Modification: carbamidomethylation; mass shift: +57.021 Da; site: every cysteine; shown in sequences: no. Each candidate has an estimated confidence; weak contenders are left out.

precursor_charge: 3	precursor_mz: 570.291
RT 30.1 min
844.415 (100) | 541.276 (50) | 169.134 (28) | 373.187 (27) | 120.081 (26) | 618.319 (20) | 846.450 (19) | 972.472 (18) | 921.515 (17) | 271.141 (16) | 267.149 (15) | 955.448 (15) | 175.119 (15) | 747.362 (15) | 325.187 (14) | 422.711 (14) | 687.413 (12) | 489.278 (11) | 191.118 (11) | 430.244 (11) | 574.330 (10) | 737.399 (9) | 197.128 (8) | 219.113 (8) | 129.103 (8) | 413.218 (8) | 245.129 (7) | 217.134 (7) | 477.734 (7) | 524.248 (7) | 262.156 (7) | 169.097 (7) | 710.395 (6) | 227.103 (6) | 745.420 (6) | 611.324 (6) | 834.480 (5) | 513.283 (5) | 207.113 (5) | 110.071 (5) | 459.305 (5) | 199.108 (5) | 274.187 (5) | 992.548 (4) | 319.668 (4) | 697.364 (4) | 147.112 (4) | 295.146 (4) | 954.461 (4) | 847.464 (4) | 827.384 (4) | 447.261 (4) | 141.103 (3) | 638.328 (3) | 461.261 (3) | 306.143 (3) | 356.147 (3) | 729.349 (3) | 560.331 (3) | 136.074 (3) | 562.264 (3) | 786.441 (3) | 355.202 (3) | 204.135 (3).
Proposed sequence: PAPFQPVQPEESQVR 99%
Chemical formula: C76H117N21O24
Intensity explained: 68%
Protein match: Alpha-2-macroglobulin like 1 (A2ML1, F1MB32)
Order taken from the database: P1-A2, P3-F4, S12-Q13
Labelled peaks:
175.119,y1
274.187,y2
489.278,y4
618.319,y5
747.362,y6
844.415,y7
422.711,y7(2+)
972.472,y8
169.097,b2
413.218,b4
541.276,b5
638.328,b6
737.399,b7
729.349,y6-H2O
827.384,y7-NH3
954.461,y8-H2O
955.448,y8-NH3
477.734,y8-H2O(2+)
524.248,b5-NH3
141.103,a2
513.283,a5
169.134,internal-PV-CO
197.128,internal-PV
199.108,internal-PE-CO
217.134,internal-PF-CO
227.103,internal-PE
245.129,internal-PF
325.187,internal-QPV
356.147,internal-PEE
373.187,internal-PFQ
697.364,internal-PFQPVQ
120.081,F immonium

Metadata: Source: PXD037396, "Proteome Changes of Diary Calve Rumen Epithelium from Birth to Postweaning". The sample derives from Bos taurus. Proteolytic enzyme: trypsin. The instrument was Q Exactive HF, and the fragmentation method was HCD.